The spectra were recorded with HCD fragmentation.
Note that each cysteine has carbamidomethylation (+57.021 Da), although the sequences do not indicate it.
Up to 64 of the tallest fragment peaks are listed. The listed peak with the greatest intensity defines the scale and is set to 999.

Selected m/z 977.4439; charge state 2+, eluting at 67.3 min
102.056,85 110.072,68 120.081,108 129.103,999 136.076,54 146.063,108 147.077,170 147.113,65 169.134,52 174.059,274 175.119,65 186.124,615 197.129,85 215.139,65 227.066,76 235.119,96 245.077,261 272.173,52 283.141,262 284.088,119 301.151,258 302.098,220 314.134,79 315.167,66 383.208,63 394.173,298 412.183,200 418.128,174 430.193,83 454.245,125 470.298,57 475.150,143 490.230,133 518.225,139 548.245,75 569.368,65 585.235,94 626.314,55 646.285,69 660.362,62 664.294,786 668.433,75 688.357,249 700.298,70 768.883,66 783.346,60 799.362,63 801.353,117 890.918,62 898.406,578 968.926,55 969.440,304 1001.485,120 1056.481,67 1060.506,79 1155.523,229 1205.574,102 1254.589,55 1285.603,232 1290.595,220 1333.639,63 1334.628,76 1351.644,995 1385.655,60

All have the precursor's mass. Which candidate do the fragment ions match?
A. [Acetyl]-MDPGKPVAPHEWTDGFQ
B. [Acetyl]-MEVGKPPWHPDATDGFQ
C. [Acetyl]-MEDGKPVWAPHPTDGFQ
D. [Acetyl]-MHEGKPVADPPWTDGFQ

C, that is, [Acetyl]-MEDGKPVWAPHPTDGFQ. Matched b and y ions stand at 3 for A, 3 for B, 17 for C and 3 for D.

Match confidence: 99%
Annotated peaks:
mz,ion
1351.644,y12
664.294,y6
186.124,GK internal
898.406,y8
969.440,y9
174.059,b1
245.077,ED internal
301.151,DGK internal
688.357,PVWAPH internal
1155.523,y10
302.098,EDG internal
1290.595,b11
418.128,b3
147.077,y1
475.150,b4
518.225,PTDGF internal
454.245,PVWA internal
284.088,EDG-H2O internal
801.353,y7
146.063,a1
120.081,immonium F
235.119,PH internal
585.235,b5-H2O
102.056,immonium E
197.129,PV internal
430.193,EDGK internal
314.134,PTD internal
1334.628,y12-NH3
227.066,ED-H2O internal
548.245,PHPTD internal
700.298,b6
646.285,y6-H2O
110.072,immonium H
1056.481,b9
768.883,y14^2
383.208,PVW internal
799.362,b7
1333.639,y12-H2O
890.918,y16^2
783.346,y7-H2O
968.926,precursor-NH3^2
1254.589,y11
169.134,PV-CO internal
Likely interfering peptide: DKLLVVPQDGSHWLSMK (2+, m/z 977.02): y1 147.113, b4 470.298, b5 569.368, b6 668.433, y11 1285.603